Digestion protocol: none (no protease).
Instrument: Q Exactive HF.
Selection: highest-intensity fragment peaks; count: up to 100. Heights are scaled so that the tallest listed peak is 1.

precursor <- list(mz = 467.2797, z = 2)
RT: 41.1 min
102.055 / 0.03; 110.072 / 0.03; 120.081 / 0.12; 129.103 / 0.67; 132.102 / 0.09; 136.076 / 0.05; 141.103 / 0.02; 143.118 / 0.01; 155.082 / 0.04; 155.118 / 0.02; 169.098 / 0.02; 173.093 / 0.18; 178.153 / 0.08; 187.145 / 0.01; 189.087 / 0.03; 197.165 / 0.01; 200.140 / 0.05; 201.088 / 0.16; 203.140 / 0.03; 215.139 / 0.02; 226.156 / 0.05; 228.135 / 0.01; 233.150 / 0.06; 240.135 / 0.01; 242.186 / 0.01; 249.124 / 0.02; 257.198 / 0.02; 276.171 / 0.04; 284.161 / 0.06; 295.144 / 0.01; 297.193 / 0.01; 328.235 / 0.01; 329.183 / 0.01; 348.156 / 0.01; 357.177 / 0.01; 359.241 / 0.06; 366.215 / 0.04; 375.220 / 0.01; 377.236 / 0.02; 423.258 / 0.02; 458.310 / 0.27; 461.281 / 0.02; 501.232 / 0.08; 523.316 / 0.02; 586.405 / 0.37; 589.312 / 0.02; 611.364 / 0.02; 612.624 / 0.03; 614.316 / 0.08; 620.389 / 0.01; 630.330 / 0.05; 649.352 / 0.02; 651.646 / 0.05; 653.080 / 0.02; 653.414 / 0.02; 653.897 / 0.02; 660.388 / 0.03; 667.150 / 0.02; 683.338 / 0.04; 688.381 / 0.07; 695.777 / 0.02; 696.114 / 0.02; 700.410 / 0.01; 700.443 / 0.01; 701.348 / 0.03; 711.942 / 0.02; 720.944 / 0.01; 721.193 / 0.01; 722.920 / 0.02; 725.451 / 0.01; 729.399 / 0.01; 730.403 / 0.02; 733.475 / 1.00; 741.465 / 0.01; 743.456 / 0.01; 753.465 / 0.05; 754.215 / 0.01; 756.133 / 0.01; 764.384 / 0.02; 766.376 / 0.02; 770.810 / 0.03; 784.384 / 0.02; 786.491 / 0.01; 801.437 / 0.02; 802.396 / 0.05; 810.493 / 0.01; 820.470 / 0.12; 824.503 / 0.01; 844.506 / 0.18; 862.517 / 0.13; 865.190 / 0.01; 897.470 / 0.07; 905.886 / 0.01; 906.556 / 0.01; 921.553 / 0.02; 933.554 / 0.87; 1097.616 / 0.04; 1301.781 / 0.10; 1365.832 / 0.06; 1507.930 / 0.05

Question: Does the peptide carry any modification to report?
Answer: None to report.

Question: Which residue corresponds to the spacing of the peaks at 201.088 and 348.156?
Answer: Taking the difference yields 147.068, in agreement with phenylalanine (F), residue mass 147.068.

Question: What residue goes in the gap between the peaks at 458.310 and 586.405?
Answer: The interval measures 128.095 and matches lysine (K), residue mass 128.095.

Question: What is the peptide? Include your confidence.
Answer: AEFKVRAL - 0.99

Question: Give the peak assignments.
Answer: 132.102 = y1, 203.140 = y2, 359.241 = y3, 458.310 = y4, 586.405 = y5, 733.475 = y6, 862.517 = y7, 201.088 = b2, 348.156 = b3, 366.215 = b6 2+, 844.506 = y7-H2O, 173.093 = a2, 933.554 = precursor, 102.055 = imm(E), 120.081 = imm(F)

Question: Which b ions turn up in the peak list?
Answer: b2, b3 and b6.

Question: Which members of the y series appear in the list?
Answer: y1, y2, y3, y4, y5, y6 and y7.

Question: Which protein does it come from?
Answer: DnaJ homolog subfamily C member 12 (DNAJC12, Q9UKB3), residues 32 to 39.